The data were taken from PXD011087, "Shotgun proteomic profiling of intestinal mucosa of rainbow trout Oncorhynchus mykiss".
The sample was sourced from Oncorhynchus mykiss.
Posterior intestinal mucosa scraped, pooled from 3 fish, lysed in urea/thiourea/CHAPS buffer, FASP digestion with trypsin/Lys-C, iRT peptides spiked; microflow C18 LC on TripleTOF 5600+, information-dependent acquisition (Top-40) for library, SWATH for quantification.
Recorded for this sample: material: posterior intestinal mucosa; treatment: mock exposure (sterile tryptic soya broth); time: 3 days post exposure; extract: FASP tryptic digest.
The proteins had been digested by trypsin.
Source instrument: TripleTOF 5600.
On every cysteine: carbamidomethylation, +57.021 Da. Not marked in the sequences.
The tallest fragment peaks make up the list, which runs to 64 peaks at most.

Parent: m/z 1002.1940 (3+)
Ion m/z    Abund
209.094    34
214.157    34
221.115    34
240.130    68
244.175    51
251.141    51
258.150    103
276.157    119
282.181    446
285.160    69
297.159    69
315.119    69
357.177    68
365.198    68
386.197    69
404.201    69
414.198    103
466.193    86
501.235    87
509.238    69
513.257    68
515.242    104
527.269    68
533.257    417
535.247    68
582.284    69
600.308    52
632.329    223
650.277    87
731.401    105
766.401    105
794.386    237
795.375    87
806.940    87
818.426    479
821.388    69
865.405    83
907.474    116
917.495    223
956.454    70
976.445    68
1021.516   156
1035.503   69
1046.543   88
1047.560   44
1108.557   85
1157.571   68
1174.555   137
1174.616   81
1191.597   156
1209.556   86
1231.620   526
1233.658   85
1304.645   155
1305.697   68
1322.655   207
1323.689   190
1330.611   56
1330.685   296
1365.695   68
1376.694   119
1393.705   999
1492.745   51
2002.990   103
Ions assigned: y2 +EK = 276.16, y4 +EQ = 533.26, y5 +V = 632.33, y6 +V = 731.40, y7 +S = 818.43, y8 +V = 917.50, y9 +E = 1046.54, y10 +Q = 1174.62, y11 +G = 1231.62, y12 +V = 1330.69, b8 = 794.39, b9 +I = 907.47, b10 +N = 1021.52, b11 +S = 1108.56, b13 +TL = 1322.66, b14 +A = 1393.71, y2-H2O = 258.15, y3-H2O = 386.20, y4-H2O = 515.24, y10-NH3 = 1157.57, b12-H2O = 1191.60, b13-H2O = 1304.65, b14-NH3 = 1376.69, internal-LAP = 282.18, internal-VGQ = 285.16, internal-QEV = 357.18, internal-HIN = 365.20, internal-QAVD = 414.20
Assignment: GVSQAVDHINSTLAPALVGQEVSVVEQEK
Estimated confidence: 98%
Close rivals: none
Mods: none
Calculated monoisotopic mass: 3003.5513 Da
Precursor error: +3.0 ppm
Matched intensity: 69%
Backbone bonds with an ion: 16 of 28
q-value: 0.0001
Species: Oncorhynchus mykiss
Measured neutral mass: 3003.560 Da
Residues the ladder does not order: G1-H8, T12-L13, P15-L17, E26-Q27, E28-K29